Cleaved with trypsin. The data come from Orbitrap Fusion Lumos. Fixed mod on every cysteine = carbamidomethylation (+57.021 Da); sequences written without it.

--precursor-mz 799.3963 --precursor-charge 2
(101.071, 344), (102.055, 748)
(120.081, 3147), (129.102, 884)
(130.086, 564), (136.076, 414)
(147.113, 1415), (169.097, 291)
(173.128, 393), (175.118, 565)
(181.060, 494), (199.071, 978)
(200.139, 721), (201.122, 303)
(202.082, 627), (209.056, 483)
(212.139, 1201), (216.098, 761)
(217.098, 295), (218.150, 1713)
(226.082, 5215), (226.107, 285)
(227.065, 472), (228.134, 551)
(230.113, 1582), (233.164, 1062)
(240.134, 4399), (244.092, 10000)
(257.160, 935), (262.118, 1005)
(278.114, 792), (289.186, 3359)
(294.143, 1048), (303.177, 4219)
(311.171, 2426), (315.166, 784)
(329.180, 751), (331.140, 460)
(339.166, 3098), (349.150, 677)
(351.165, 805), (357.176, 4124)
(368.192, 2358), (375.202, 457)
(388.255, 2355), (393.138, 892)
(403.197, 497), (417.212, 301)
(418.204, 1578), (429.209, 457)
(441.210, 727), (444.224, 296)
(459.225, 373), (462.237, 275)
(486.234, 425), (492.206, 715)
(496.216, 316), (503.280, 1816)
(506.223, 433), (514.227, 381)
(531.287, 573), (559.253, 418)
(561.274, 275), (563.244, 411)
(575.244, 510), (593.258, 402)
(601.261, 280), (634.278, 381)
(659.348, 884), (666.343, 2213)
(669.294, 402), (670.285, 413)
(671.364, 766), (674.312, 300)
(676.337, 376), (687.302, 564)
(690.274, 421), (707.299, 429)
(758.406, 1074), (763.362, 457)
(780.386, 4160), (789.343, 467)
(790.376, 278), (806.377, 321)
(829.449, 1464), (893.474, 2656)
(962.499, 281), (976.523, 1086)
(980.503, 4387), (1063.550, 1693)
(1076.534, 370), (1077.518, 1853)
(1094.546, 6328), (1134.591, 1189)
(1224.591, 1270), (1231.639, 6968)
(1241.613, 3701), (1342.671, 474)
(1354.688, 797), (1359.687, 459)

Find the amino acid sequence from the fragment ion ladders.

The 2+ precursor at m/z 799.3963 corresponds to a neutral mass of 1596.778 Da.

y series read C-terminus first; origin at water plus a proton (19.018):
y1 147.113: +128.095 = K
y2 218.150: +71.037 = A
y3 289.186: +71.036 = A
y4 388.255: +99.069 = V
y5 503.280: +115.025 = D
y6 666.343: +163.063 = Y
y7 780.386: +114.043 = N
y8 893.474: +113.088 = L/I
y9 980.503: +87.029 = S
y10 1094.546: +114.043 = N
y11 1241.613: +147.067 = F
y12 1354.688: +113.075 = L/I
Going from the last y ion to the whole peptide (MH+): 243.10 = maybe D + Q, or E + N, or G + W; order not shown

For the b series, read from the N-terminus and start from a proton (1.007):
b2 244.092: +243.085 = maybe D + Q, or E + N, or G + W; order not shown
b3 357.176: +113.084 = L/I

Putting the steps together: (243.085 Da)LFNSLNYDVAAK. This is not a full sequence. Any L could be I.

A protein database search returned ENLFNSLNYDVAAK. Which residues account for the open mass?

EN weighs 243.086, for the gap of 243.085.
Total: 1596.778 Da calculated, 1596.778 Da from the precursor.

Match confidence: confident
Matched peaks:
y1: 147.11
y2: 218.15
y3: 289.19
y4: 388.26
y5: 503.28
y6: 666.34
y7: 780.39
y8: 893.47
y9: 980.50
y10: 1094.55
y11: 1241.61
y12: 1354.69
b2: 244.09
b3: 357.18
y1-H2O: 129.10
y1-NH3: 130.09
y2-H2O: 200.14
y2-NH3: 201.12
y7-NH3: 763.36
y9-H2O: 962.50
y10-H2O: 1076.53
y11-NH3: 1224.59
b2-H2O: 226.08
b2-NH3: 227.07
b3-H2O: 339.17
b4-H2O: 486.23
b5-NH3: 601.26
b6-H2O: 687.30
a1: 102.06
a2: 216.10
a3: 329.18
internal-NS: 202.08
internal-NL: 228.13
internal-FN: 262.12
internal-NY: 278.11
internal-NSL: 315.17
internal-FNS-H2O: 331.14
internal-FNS: 349.15
internal-NLF: 375.20
internal-NYD: 393.14
internal-NSLN: 429.21
internal-LFNS: 462.24
internal-NYDV: 492.21
internal-LNYD: 506.22
imm(F): 120.08
imm(Y): 136.08